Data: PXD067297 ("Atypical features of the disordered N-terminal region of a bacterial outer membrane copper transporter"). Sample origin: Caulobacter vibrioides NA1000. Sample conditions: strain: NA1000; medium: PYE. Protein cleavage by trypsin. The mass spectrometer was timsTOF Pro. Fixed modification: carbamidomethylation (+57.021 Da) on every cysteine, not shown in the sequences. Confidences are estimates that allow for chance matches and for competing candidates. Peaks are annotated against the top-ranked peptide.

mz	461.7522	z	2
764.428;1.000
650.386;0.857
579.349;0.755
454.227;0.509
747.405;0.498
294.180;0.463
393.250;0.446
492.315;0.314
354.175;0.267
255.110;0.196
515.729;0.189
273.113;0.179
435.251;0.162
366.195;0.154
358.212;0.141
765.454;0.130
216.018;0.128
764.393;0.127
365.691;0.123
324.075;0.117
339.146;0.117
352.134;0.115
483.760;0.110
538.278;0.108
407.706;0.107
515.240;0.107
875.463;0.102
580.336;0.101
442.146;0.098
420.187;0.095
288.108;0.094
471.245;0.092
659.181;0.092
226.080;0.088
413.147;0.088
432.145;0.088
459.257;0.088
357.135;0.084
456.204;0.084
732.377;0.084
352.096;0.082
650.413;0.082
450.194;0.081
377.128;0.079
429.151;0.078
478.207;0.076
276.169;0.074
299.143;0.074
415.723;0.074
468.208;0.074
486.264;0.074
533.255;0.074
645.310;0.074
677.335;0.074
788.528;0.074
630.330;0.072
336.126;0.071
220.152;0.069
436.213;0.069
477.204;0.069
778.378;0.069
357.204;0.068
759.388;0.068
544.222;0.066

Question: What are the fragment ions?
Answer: 255.110 [b3-H2O], 276.169 [y2-H2O], 294.180 [y2], 393.250 [y3], 492.315 [y4], 579.349 [y5], 650.386 [y6], 747.405 [y7-NH3], 764.428 [y7]

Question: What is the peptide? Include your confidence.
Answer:
* GTNASVVFK (0.99)

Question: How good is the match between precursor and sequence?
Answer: Error -2.3 ppm vs. calculated m/z 461.7533.